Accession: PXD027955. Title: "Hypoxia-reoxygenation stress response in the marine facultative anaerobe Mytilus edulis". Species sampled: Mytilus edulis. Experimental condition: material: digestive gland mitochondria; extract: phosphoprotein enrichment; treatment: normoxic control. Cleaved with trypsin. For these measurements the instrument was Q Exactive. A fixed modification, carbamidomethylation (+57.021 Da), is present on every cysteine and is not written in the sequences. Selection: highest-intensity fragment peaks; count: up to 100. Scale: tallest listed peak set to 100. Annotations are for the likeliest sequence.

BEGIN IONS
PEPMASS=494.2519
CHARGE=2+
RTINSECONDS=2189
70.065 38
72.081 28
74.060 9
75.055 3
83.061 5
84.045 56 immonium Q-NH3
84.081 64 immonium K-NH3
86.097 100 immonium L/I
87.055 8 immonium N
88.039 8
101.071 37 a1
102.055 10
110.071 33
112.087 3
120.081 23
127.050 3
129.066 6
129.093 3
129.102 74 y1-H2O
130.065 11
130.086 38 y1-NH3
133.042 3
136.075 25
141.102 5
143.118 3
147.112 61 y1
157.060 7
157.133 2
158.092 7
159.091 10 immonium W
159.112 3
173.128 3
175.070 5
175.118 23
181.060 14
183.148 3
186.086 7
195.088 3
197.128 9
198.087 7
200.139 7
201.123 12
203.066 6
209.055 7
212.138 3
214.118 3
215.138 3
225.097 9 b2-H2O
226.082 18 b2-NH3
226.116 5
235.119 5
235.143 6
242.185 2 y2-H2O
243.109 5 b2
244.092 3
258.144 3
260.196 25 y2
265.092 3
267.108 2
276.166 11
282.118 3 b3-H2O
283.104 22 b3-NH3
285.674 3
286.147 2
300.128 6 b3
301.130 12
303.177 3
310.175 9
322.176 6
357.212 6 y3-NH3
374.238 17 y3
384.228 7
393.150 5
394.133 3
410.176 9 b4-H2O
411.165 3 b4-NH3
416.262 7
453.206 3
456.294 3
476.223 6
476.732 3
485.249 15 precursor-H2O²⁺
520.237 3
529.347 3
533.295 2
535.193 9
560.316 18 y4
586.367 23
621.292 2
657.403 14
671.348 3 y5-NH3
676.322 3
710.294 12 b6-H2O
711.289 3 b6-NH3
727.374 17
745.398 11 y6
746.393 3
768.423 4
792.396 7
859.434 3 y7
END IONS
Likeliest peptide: QNGQWNIK 0.99
Modifications: none
Precursor error: -4.2 ppm
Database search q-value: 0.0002
Taxon: Mytilus edulis
Precursor neutral mass: 986.489 Da